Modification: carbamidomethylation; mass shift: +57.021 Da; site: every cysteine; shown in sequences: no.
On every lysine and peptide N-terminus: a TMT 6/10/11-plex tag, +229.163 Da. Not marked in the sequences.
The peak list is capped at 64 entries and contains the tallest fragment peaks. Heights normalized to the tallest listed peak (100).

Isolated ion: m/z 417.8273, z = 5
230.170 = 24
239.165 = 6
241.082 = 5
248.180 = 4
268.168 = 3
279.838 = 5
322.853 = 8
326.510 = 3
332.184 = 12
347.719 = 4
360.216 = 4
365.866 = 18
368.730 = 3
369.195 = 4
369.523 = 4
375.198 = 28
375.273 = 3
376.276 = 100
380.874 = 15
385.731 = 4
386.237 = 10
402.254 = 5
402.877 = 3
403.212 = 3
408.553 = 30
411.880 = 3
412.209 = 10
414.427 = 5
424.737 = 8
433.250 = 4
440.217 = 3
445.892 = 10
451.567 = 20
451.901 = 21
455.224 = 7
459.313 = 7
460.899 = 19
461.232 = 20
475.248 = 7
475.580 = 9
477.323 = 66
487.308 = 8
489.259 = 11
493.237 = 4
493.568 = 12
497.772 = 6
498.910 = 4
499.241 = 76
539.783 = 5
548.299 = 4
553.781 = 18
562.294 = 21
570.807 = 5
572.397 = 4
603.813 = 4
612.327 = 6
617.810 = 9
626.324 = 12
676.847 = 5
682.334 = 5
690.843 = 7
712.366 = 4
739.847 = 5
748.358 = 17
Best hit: RGHREEEQEDLTK (prob. 0.99)
PTMs: only the fixed ones
Elemental formula: C81[13C]8H147N25[15N]2O30
Theoretical neutral mass: 2084.1016 Da
Intensity explained: 63%
Cleavages seen: 9 of 12
Measured neutral mass: 2084.100 Da
Order not fixed by the main ion series: R1-R4
Marked peaks: tag ion (230.170) | y2++ (239.165) | b6+++ (332.184) | b4-NH3++ (360.216) | b4++ (368.730) | b7+++ (375.198) | y1 (376.276) | b5-NH3++ (424.737) | b5++ (433.250) | y2-H2O (459.313) | b9+++ (460.899) | b9+++ M+1 (461.232) | y2 (477.323) | b6-NH3++ (489.259) | b6++ (497.772) | b10+++ (499.241) | b7-NH3++ (553.781) | b7++ (562.294) | y3-H2O (572.397) | b8-NH3++ (617.810) | b8++ (626.324) | b9-NH3++ (682.334) | b9++ (690.843) | b10-NH3++ (739.847) | b10++ (748.358)

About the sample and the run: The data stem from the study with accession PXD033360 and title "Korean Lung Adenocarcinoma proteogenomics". Derived from Homo sapiens. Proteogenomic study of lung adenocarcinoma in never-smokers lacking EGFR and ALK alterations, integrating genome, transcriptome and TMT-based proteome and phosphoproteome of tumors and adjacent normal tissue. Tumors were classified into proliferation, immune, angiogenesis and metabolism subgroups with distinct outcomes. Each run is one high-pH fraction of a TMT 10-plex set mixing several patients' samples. Sample details: material: lung tissue; clinical group: never-smoker lung adenocarcinoma without EGFR or ALK alteration; extract: tryptic peptides, high-pH reversed-phase fraction, global proteome; fraction: 13. Proteolytic enzyme: trypsin. Instrument used: Q Exactive. Fragmentation used: HCD.